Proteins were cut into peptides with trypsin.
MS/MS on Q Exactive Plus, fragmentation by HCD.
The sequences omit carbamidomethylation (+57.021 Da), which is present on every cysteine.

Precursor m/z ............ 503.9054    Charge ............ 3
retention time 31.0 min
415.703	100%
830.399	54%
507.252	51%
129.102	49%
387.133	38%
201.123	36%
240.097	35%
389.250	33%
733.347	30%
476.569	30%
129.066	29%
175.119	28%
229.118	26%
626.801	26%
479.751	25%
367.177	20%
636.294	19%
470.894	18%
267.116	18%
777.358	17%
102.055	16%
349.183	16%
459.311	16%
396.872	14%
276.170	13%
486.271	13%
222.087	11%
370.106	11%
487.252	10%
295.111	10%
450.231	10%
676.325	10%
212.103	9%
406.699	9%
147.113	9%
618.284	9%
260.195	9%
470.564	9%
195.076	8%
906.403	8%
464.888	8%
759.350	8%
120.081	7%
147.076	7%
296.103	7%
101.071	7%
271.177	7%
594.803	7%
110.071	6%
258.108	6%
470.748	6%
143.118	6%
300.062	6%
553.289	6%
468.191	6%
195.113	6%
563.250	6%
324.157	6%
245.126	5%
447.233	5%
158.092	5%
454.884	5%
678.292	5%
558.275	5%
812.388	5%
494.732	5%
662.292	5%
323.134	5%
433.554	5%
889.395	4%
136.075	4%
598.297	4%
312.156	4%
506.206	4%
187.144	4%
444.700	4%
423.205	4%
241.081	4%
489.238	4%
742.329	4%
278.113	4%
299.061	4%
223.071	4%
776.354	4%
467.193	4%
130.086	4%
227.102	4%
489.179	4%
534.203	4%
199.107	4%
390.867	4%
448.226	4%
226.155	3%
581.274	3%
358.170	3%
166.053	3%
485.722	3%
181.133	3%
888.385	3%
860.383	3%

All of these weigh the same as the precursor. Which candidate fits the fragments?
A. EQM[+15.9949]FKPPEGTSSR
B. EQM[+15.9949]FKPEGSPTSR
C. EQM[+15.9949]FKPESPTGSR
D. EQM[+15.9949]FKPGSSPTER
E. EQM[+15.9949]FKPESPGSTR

Option A, EQM[+15.9949]FKPPEGTSSR. Count of matched b and y ions: 14 for A, 11 for B, 11 for C, 11 for D and 12 for E.

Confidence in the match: 99%
Identified fragments: y1 175.12, y3 349.18, y4 450.23, y5 507.25, y6 636.29, y7 733.35, y7++ 367.18, y8 830.40, y8++ 415.70, y9++ 479.75, y10++ 553.29, y11++ 626.80, b2 258.11, b6 777.36, y1-NH3 158.09, y2-NH3 245.13, y5-H2O 489.24, y6-H2O 618.28, y7-H2O++ 358.17, y8-H2O 812.39, y8-H2O++ 406.70, y9-H2O++ 470.75, y11-CH4SO++ 594.80, b2-H2O 240.10, b2-NH3 241.08, b3-H2O 387.13, b4-H2O 534.20, b5-H2O 662.29, b6-H2O 759.35, a1 102.06, internal-PP 195.11, internal-PE-CO 199.11, internal-KP 226.16, internal-PE 227.10, internal-M[+15.9949]F-CO 267.12, internal-FK 276.17, internal-M[+15.9949]F 295.11, internal-PPE 324.16, internal-M[+15.9949]FK 423.21, Imm-Q 101.07, Imm-F 120.08